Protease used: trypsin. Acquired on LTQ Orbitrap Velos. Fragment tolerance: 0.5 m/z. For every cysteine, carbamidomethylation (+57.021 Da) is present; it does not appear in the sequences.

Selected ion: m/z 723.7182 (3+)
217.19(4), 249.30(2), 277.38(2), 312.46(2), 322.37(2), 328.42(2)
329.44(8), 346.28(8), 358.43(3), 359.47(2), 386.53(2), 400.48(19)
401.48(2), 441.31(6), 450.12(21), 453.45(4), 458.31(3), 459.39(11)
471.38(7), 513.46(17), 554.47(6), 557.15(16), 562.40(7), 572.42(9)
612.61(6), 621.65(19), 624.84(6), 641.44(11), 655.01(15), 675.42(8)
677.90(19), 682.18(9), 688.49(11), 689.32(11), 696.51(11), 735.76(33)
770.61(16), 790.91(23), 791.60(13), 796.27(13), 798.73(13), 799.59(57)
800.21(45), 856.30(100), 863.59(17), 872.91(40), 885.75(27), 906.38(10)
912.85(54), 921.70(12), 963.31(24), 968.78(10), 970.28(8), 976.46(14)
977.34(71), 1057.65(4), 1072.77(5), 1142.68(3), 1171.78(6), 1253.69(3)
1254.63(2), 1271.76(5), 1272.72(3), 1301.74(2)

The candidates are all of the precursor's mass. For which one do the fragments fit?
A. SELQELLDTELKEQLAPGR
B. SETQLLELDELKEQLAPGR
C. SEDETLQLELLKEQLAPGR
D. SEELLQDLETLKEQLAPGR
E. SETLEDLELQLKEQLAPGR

Answer: D
The b and y ions that match come to 15 for A, 10 for B, 13 for C, 21 for D and 11 for E.

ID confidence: confident
Peak labels: y15²⁺ at 856.30 | y17²⁺ at 977.34 | y14²⁺ at 799.59 | y16²⁺ at 912.85 | y13²⁺ at 735.76 | b15²⁺ at 885.75 | y8²⁺ at 450.12 | y12²⁺ at 677.90 | y11²⁺ at 621.65 | y4 at 400.48 | y5 at 513.46 | y10²⁺ at 557.15 | y7 at 770.61 | y6 at 641.44 | b4 at 459.39 | b5 at 572.42 | y3 at 329.44 | b3 at 346.28 | b4-H2O at 441.31 | y11-H2O²⁺ at 612.61 | b5-H2O at 554.47 | b11 at 1271.76 | b9 at 1057.65 | b2 at 217.19 | b11-H2O at 1253.69 | b11 isotope at 1272.72 | y4 isotope at 401.48 | b11-H2O isotope at 1254.63